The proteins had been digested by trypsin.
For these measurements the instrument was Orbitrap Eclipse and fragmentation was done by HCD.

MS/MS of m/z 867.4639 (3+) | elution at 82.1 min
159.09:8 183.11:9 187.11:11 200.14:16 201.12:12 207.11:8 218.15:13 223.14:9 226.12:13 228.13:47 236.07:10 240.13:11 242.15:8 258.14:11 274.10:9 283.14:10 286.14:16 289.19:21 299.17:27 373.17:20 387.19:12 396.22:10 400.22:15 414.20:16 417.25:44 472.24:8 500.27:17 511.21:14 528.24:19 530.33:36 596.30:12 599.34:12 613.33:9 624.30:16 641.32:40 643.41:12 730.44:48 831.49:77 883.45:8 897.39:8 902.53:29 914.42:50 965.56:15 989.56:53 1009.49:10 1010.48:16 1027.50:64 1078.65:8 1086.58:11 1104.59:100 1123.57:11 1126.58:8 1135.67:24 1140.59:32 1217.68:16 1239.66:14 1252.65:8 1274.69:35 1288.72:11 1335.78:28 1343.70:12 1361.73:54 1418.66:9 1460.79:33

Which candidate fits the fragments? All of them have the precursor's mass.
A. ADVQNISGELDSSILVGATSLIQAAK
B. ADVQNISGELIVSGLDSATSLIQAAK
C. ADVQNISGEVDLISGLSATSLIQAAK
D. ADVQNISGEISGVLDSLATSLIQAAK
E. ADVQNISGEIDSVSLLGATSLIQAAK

ADVQNISGELIVSGLDSATSLIQAAK, labeled B. Counting the matched b and y ions gives 14 for A, 22 for B, 14 for C, 15 for D and 14 for E.

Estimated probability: 0.99
Explained peaks:
1104.59 y11
831.49 y8
1027.50 b10
1361.73 y14
989.56 y10
914.42 b9
730.44 y7
228.13 int. VQ
417.25 y4
641.32 b6
530.33 y5
1274.69 y13
1460.79 y15
1140.59 b11
902.53 y9
289.19 y3
373.17 int. SGLD
528.24 b5
1217.68 y12
1010.48 b10-NH3
200.14 y2-H2O
414.20 b4
624.30 b6-NH3
286.14 b3
400.22 y4-NH3
511.21 b5-NH3
1239.66 b12
218.15 y2
387.19 int. ISGE
643.41 y6
201.12 y2-NH3
1343.70 y14-H2O
1086.58 y11-H2O
1123.57 b11-NH3
258.14 a3
187.11 int. VS
1009.49 b10-H2O
613.33 a6
274.10 int. SGE
242.15 int. IQ
897.39 b9-NH3